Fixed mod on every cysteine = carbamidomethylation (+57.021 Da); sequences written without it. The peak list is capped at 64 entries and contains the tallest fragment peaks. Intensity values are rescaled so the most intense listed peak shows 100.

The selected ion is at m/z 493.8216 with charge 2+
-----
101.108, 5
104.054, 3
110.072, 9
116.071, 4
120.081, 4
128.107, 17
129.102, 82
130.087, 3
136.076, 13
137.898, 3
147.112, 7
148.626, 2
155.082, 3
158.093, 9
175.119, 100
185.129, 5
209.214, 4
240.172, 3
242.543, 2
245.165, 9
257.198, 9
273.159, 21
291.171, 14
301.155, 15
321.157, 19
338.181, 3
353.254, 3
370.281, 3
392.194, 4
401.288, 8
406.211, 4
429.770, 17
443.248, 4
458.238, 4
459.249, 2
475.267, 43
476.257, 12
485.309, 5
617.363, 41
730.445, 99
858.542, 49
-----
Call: KKLSELLR
P(correct): 99%
Molecular formula: C44H83N13O12
Mass error: +0.2 ppm
Intensity explained: 53%
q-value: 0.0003
Marked peaks: {"a1": 101.108, "y1-NH3": 158.093, "y1": 175.119, "b2-NH3": 240.172, "b2": 257.198, "b3-NH3": 353.254, "b3": 370.281, "y3": 401.288, "y7++": 429.770, "int LSEL": 443.248, "p-NH3++": 485.309, "y5": 617.363, "y6": 730.445, "y7": 858.542}

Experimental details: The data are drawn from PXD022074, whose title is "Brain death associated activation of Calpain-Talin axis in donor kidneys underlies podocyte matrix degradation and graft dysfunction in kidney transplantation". Organism of origin: Homo sapiens. Sample conditions: run type: fraction series; material: kidney cortex biopsy, pooled; fraction: gel slice 08. Proteins were proteolysed with trypsin. The mass spectrometer was Q Exactive HF.